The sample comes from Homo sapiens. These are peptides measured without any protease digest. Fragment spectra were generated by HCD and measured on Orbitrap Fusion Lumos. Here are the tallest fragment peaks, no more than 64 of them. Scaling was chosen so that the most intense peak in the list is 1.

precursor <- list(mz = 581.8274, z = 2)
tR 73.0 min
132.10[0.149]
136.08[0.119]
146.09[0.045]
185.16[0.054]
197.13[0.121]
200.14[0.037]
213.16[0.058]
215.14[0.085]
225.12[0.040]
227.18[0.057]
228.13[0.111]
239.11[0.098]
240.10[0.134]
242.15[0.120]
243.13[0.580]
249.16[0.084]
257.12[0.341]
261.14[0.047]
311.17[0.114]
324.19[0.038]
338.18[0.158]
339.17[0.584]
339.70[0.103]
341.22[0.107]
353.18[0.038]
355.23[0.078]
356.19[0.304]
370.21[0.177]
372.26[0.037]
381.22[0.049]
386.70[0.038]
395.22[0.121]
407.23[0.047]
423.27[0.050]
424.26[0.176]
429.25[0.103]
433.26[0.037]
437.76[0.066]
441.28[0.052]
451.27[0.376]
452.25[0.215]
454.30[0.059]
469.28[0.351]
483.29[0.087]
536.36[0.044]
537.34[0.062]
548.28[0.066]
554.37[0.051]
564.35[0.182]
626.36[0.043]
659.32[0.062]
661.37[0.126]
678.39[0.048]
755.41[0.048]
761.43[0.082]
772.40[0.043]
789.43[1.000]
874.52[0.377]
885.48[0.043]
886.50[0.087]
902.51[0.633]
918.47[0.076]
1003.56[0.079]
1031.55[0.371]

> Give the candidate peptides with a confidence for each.
1) YIRDLQLEL | 99%

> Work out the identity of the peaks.
y1 132.10
y2 261.14
y7 886.50
b3 433.26
b4 548.28
b5 661.37
b6 789.43
b6++ 395.22
b7 902.51
b8 1031.55
y2-H2O 243.13
b6-NH3 772.40
b6-NH3++ 386.70
b7-NH3 885.48
a2 249.16
a6 761.43
a7 874.52
a8 1003.56
internal LQL 355.23
imm(Y) 136.08

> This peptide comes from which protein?
DNA-binding protein inhibitor ID-1 (ID1, P41134), residues 101 to 109.

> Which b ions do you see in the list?
b3, b4, b5, b6, b7 and b8.

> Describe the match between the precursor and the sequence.
Computed m/z 581.8270, giving +0.8 ppm error.

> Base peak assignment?
The peak at m/z 789.43 is the ion b6, which here means the first 6 residues (YIRDLQ), charge 1+.